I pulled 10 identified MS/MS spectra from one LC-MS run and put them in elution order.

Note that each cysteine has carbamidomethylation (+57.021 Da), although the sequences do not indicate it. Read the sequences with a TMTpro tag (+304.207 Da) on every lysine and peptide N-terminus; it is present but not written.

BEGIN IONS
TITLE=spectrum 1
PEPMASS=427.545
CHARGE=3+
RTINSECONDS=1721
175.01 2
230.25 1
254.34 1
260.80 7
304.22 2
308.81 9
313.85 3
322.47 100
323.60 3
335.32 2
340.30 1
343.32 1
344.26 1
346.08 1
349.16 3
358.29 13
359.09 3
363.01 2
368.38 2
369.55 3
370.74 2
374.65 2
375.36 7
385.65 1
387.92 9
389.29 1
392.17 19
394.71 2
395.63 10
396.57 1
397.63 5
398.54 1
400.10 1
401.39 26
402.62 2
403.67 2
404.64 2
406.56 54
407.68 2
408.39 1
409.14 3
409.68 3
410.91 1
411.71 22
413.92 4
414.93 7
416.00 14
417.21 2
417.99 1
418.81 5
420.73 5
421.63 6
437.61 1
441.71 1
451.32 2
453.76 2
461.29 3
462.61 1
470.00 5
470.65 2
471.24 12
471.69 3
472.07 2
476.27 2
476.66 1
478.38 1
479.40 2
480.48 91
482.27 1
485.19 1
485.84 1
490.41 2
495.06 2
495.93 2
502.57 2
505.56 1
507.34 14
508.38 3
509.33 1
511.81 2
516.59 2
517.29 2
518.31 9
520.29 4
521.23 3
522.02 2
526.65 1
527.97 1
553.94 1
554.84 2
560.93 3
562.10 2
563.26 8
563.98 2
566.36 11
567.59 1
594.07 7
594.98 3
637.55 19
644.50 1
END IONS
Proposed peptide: SDHAEDFR - 98%
Molecular formula: C48[13C]7H82N14[15N]2O19
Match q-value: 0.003
Protein match: Peroxiredoxin-2 (Prdx2, Q61171)
Protein's organism: Mus musculus
Residues the ladder does not order: E5-D6, F7-R8
Explained peaks: {"322.47": "y2", "358.29": "b4^2", "387.92": "y6^2", "392.17": "b1", "471.24": "b6-18^2", "480.48": "b6^2", "507.34": "b2", "508.38": "b2 isotope", "566.36": "y4", "637.55": "y5"}

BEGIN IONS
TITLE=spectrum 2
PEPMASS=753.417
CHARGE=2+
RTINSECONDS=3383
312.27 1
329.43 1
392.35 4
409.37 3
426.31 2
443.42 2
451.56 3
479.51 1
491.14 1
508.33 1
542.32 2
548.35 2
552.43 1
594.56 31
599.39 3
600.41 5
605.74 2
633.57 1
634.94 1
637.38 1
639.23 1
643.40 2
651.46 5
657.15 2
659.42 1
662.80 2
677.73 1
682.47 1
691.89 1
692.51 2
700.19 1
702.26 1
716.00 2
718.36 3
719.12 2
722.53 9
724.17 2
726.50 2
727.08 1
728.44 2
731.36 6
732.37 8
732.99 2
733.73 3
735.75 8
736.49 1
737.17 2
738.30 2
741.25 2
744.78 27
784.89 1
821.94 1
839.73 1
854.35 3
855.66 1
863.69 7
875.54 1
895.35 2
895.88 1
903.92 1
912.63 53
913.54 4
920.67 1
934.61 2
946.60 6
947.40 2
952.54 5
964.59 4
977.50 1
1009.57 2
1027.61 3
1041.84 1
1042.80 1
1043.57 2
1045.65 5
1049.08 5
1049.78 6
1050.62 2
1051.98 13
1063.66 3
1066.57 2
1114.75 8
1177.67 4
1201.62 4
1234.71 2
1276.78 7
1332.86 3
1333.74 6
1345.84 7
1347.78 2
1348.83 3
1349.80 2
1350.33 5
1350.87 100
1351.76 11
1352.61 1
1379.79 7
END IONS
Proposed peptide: SSDGVLTVNGPR - 99%
Molecular formula: C57[13C]7H109N17[15N]2O22
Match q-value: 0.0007
Protein match: Alpha-crystallin B chain (Cryab, P23927)
Protein's organism: Mus musculus
Residues the ladder does not order: V5-L6, P11-R12
Explained peaks: {"392.35": "b1", "443.42": "y4", "451.56": "a2", "594.56": "b3", "651.46": "b4", "722.53": "a5", "732.37": "b5-18", "744.78": "precursor-18^2", "863.69": "b6", "912.63": "y9", "913.54": "y9 isotope", "946.60": "b7-18", "964.59": "b7", "1027.61": "y10", "1045.65": "b8-18", "1063.66": "b8", "1114.75": "y11", "1177.67": "b9", "1234.71": "b10"}

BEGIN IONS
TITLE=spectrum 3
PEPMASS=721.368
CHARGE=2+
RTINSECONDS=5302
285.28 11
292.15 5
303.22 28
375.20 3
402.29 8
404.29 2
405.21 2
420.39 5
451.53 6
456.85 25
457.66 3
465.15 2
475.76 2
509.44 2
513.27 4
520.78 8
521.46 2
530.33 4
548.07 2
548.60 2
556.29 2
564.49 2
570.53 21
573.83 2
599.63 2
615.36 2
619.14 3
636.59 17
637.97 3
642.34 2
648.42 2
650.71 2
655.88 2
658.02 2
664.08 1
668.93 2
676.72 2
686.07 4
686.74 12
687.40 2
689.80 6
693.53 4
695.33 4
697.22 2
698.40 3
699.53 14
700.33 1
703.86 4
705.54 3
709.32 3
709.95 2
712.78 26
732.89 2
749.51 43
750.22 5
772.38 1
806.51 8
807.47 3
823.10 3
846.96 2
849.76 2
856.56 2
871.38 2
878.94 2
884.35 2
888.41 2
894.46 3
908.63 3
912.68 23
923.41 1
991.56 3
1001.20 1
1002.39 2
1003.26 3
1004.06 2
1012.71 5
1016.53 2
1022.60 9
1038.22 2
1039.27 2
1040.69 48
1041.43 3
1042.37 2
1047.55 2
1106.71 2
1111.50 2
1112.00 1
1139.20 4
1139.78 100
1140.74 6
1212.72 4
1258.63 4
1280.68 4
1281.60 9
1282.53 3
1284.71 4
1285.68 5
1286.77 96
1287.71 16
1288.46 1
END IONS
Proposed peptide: DSELYQVFH - 99%
Molecular formula: C60[13C]7H97N13[15N]2O20
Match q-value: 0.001
Protein match: Dihydropyrimidinase-related protein 5 (Dpysl5, Q9EQF6)
Protein's organism: Mus musculus
Residues the ladder does not order: S2-E3
Explained peaks: {"285.28": "y2-18", "303.22": "y2", "402.29": "y3", "420.39": "b1", "513.27": "y4-17", "530.33": "y4", "636.59": "b3", "693.53": "y5", "712.78": "precursor-18^2", "749.51": "b4", "806.51": "y6", "807.47": "y6 isotope", "894.46": "b5-18", "912.68": "b5", "1022.60": "y8", "1040.69": "b6", "1139.78": "b7", "1140.74": "b7 isotope", "1286.77": "b8", "1287.71": "b8 isotope"}

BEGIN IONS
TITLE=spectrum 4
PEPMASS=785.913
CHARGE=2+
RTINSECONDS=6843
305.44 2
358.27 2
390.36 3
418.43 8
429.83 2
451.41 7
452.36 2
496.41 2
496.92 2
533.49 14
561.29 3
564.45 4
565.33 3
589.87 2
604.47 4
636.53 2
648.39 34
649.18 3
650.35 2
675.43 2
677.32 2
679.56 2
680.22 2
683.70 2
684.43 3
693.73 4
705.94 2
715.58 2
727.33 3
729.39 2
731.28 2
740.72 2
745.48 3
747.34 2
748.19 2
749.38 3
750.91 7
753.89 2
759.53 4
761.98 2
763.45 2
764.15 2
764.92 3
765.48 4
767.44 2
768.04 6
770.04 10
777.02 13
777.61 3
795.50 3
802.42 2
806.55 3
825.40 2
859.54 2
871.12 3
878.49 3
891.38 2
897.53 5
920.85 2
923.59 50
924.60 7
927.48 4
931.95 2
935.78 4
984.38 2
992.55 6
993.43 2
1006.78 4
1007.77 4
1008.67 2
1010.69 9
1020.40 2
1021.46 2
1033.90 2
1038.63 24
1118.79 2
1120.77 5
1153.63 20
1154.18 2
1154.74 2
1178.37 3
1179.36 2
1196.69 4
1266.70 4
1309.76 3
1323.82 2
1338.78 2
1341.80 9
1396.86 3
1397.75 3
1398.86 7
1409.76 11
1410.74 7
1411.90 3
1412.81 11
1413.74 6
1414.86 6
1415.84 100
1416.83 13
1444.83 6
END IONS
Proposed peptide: LDDFQSWLSR - 99%
Molecular formula: C65[13C]7H108N16[15N]2O21
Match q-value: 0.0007
Protein match: Spectrin beta chain, non-erythrocytic 1 (Sptbn1, Q62261)
Protein's organism: Mus musculus
Residues the ladder does not order: Q5-S6
Explained peaks: {"390.36": "a1", "418.43": "b1", "533.49": "b2", "561.29": "y4", "648.39": "y5 or b3", "759.53": "y6-17", "777.02": "precursor-18^2", "795.50": "b4", "923.59": "y7", "924.60": "y7 isotope", "992.55": "b6-18", "993.43": "b6-18 isotope", "1010.69": "b6", "1038.63": "y8", "1153.63": "y9", "1196.69": "b7", "1309.76": "b8", "1396.86": "b9", "1397.75": "b9 isotope"}

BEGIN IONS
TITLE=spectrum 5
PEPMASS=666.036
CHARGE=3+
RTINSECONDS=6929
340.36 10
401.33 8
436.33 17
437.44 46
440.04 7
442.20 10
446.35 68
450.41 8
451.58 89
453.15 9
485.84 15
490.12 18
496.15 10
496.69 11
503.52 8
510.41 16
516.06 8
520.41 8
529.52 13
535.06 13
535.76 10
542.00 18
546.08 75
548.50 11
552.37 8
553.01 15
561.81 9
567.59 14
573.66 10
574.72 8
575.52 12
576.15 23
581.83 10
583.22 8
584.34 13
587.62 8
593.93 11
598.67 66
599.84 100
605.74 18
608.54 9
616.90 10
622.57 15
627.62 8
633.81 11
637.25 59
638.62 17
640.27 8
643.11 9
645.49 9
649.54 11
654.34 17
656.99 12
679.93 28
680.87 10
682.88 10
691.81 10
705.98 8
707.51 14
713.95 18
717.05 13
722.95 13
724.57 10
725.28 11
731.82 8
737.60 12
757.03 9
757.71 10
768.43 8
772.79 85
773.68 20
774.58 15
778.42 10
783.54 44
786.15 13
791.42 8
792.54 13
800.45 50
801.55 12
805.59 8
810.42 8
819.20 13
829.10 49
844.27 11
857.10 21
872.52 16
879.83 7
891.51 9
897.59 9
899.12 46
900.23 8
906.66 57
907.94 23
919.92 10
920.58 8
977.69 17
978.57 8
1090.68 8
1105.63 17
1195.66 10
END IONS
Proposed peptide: VGTETVQAPGSLVISAY - 90%
Molecular formula: C83[13C]7H147N19[15N]2O29
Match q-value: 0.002
Protein match: Phosphoribosylformylglycinamidine synthase (Pfas, Q5SUR0)
Protein's organism: Mus musculus
Residues the ladder does not order: V1-T5, Q7-A8, P9-L12
Explained peaks: {"453.15": "y4", "546.08": "b8^2", "552.37": "y5", "722.95": "b12^2", "772.79": "b13^2", "791.42": "y8-18", "792.54": "b5", "829.10": "b14^2", "872.52": "b15^2", "891.51": "b6", "899.12": "b16-18^2", "906.66": "y9", "907.94": "b16^2", "1090.68": "b8", "1105.63": "y11"}

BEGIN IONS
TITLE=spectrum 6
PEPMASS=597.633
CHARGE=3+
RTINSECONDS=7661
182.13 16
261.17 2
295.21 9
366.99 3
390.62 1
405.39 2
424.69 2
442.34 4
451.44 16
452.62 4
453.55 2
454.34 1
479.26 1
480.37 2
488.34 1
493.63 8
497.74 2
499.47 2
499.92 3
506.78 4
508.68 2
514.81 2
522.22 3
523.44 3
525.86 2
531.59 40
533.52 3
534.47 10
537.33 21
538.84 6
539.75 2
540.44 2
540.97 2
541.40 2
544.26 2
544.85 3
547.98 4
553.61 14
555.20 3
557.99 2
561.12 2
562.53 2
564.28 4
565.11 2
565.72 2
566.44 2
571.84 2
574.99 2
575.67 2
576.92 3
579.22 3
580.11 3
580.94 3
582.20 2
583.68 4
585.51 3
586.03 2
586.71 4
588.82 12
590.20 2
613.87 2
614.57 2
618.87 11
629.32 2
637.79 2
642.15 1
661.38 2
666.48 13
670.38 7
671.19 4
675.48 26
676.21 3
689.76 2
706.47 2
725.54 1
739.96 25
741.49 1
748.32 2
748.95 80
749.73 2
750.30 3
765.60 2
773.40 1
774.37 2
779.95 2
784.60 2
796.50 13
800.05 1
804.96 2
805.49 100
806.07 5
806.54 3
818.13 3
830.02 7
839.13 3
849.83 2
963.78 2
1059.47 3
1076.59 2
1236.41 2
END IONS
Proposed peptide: TQPTDEEMLFIY - 90%
Molecular formula: C75[13C]7H124N14[15N]2O26S
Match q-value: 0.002
Protein match: Acyl-CoA-binding protein (Dbi, P31786)
Protein's organism: Mus musculus
Residues the ladder does not order: T1-Q2, P3-T4, D5-E7
Explained peaks: {"182.13": "y1", "295.21": "y2", "442.34": "y3", "534.47": "b2", "537.33": "y4-18", "553.61": "b7^2", "618.87": "b8^2", "666.48": "b9-18^2", "675.48": "b9^2", "739.96": "b10-18^2", "748.95": "b10^2", "796.50": "b11-18^2", "805.49": "b11^2", "1059.47": "y8"}

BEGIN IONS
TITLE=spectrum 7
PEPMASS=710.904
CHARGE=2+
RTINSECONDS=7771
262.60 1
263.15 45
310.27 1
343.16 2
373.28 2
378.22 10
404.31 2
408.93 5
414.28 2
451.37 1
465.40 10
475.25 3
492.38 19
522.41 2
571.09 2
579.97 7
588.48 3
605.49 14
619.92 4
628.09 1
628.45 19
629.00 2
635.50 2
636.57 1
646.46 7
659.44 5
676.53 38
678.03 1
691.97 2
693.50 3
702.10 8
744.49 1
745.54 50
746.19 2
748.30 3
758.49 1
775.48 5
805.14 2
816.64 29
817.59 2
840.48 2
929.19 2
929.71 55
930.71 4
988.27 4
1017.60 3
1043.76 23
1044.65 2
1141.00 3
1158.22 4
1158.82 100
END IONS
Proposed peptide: VEIVAINDPF - 99%
Molecular formula: C60[13C]7H106N12[15N]2O19
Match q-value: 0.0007
Residues the ladder does not order: E2-I3, P9-F10
Explained peaks: {"263.15": "y2", "378.22": "y3", "475.25": "y4-17", "492.38": "y4", "588.48": "y5-17", "605.49": "y5", "628.45": "b3-18", "646.46": "b3", "659.44": "y6-17", "676.53": "y6", "702.10": "precursor-18^2", "745.54": "b4", "775.48": "y7", "816.64": "b5", "817.59": "b5 isotope", "929.71": "b6", "930.71": "b6 isotope", "1017.60": "y9", "1043.76": "b7", "1044.65": "b7 isotope", "1158.82": "b8"}

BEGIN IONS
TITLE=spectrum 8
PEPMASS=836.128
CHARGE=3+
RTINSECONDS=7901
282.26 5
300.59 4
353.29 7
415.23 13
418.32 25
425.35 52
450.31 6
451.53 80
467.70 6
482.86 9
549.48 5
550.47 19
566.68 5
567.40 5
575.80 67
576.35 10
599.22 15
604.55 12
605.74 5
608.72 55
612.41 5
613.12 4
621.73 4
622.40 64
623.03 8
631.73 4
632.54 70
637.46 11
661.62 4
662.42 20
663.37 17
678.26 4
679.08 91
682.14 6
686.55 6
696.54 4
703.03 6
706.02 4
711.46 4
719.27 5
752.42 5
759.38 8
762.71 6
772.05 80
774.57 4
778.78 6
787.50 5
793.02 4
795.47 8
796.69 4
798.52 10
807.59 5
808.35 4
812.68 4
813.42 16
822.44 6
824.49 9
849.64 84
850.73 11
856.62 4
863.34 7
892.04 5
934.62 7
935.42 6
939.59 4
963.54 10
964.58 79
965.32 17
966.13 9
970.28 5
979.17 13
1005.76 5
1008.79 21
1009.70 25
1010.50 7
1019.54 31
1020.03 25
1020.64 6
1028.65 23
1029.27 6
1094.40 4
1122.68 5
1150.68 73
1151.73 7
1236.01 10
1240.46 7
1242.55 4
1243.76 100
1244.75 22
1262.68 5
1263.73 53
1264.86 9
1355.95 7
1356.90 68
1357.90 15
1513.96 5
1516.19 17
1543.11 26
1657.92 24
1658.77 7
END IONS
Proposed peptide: ISVGSDAD(-h2o)LVIWDPDSVK - 85%; else something else - 15%
Molecular formula: C101[13C]14H182N22[15N]4O35
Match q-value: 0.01
Protein match: Dihydropyrimidinase-related protein 2 (Dpysl2, O08553)
Protein's organism: Mus musculus
Residues the ladder does not order: S2-V3, S5-D6, D8-L9
Explained peaks: {"418.32": "b1", "425.35": "y5^2", "451.53": "y1", "482.86": "y6^2", "550.47": "y2", "575.80": "y7^2", "604.55": "b3", "605.74": "b3 isotope", "622.40": "b10^2", "632.54": "y8^2", "637.46": "y3", "661.62": "b4", "679.08": "b11^2", "682.14": "y9^2", "752.42": "y4", "772.05": "b12^2", "813.42": "y12-18^2", "822.44": "y12^2", "849.64": "y5", "850.73": "y5 isotope", "934.62": "b7", "964.58": "y6", "979.17": "b16^2", "1019.54": "b17-18^2", "1028.65": "b17^2", "1150.68": "y7", "1151.73": "y7 isotope", "1243.76": "b10", "1244.75": "b10 isotope", "1263.73": "y8", "1264.86": "y8 isotope", "1356.90": "b11", "1357.90": "b11 isotope", "1657.92": "b13", "1658.77": "b13 isotope"}

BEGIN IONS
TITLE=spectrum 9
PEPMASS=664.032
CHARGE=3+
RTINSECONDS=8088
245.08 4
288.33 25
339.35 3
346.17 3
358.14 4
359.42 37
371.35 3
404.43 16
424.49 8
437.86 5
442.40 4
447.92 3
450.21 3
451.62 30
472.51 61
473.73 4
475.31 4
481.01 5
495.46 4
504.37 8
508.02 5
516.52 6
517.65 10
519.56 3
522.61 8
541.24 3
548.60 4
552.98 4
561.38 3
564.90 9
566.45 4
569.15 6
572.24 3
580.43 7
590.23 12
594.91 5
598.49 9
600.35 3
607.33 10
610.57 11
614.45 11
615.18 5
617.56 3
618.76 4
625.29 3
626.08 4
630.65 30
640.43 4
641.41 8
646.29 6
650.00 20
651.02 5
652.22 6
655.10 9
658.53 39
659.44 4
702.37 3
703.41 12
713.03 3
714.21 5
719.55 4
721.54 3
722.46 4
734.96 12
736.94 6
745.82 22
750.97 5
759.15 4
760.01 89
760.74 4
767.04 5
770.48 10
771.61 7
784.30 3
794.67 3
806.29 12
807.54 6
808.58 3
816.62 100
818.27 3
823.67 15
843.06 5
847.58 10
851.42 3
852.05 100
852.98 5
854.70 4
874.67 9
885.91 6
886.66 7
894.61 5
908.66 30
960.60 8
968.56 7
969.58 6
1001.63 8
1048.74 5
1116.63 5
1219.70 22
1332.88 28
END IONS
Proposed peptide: VLLDEDDDLWIALR - 99%
Molecular formula: C84[13C]7H145N19[15N]2O28
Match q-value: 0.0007
Protein match: Syntaxin-binding protein 1 (Stxbp1, O08599)
Protein's organism: Mus musculus
Residues the ladder does not order: D4-E5
Explained peaks: {"288.33": "y2", "359.42": "y3", "404.43": "b1", "472.51": "y4", "517.65": "b2", "552.98": "b7^2", "610.57": "b8^2", "614.45": "y10-18^2", "630.65": "b3", "658.53": "y5", "659.44": "y5 isotope", "760.01": "b10^2", "816.62": "b11^2", "852.05": "b12^2", "874.67": "b5", "886.66": "y7", "908.66": "b13^2", "1001.63": "y8", "1219.70": "b8", "1332.88": "b9"}

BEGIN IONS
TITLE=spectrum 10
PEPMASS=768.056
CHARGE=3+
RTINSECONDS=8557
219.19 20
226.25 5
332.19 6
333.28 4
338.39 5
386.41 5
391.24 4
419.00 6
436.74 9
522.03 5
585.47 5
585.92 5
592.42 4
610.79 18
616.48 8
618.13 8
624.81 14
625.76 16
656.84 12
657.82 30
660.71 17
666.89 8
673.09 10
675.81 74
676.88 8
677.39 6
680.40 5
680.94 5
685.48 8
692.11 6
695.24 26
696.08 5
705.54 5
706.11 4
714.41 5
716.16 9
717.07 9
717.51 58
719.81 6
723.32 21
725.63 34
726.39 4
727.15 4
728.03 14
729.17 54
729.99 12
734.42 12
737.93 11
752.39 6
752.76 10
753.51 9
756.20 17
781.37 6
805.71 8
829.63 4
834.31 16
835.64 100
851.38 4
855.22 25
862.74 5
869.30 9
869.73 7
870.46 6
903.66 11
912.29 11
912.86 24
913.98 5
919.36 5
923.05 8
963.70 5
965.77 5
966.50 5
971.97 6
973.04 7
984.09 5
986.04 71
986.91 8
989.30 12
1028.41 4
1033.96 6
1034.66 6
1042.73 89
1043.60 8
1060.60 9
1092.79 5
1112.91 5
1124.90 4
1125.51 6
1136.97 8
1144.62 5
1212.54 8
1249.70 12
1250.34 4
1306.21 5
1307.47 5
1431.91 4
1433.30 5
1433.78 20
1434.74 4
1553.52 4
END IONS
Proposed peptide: LTGVCPQCNVQFDFLTV - 90%
Molecular formula: C96[13C]7H161N23[15N]2O30S2
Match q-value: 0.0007
Protein match: ABC-type organic anion transporter ABCA8A (Abca8a, Q8K442)
Protein's organism: Mus musculus
Residues the ladder does not order: L1-V4, P6-Q7, N9-V10, Q11-F12, T16-V17
Explained peaks: {"219.19": "y2", "332.19": "y3", "610.79": "b8^2", "675.81": "b4", "676.88": "b4 isotope", "717.51": "b10^2", "725.63": "y12-18^2", "835.64": "b5", "855.22": "b12^2", "869.30": "y7", "903.66": "b13-18^2", "912.86": "b13^2", "986.04": "b14^2", "1042.73": "b15^2", "1060.60": "b7", "1433.78": "b10", "1434.74": "b10 isotope"}

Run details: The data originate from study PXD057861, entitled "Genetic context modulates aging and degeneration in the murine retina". Sample origin: Mus musculus. Sample conditions: material: retina; mixed conditions: nine mouse strains at 4, 12 and 18 months, both sexes, plus pooled carrier channel. The proteins had been digested by trypsin. How were the spectra acquired? On Orbitrap Eclipse, using CID. Fragment m/z values are accurate only to about 0.5.